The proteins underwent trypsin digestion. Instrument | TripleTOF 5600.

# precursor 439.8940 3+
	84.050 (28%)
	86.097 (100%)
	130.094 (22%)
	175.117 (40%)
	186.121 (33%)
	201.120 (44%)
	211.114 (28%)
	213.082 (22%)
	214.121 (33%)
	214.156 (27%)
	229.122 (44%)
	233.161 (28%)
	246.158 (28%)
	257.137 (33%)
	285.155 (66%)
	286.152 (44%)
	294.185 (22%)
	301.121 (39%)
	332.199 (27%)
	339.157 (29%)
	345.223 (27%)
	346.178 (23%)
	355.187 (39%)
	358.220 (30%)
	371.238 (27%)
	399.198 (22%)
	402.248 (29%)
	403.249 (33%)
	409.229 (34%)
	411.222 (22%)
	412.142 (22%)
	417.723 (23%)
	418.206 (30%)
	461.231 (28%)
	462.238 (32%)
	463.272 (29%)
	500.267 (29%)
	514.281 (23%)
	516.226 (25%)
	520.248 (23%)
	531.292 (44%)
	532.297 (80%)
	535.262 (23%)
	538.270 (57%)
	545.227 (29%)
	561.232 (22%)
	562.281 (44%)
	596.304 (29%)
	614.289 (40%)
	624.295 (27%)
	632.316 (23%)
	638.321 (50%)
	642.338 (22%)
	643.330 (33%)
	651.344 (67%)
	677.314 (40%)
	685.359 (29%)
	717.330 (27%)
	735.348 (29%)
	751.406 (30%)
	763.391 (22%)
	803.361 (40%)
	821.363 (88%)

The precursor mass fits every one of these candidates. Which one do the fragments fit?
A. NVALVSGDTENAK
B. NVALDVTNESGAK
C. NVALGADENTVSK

Pick A, NVALVSGDTENAK.

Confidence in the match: confident
Fragment annotation:
  332.20 y3 +NAK
  461.23 y4 +E
  562.28 y5 +T
  677.31 y6 +D
  339.16 y6^2
  821.36 y8 +SG
  214.12 b2 +NV
  285.16 b3 +A
  201.12 y2-NH3
  803.36 y8-H2O
  186.12 a2
  86.10 Imm-L/I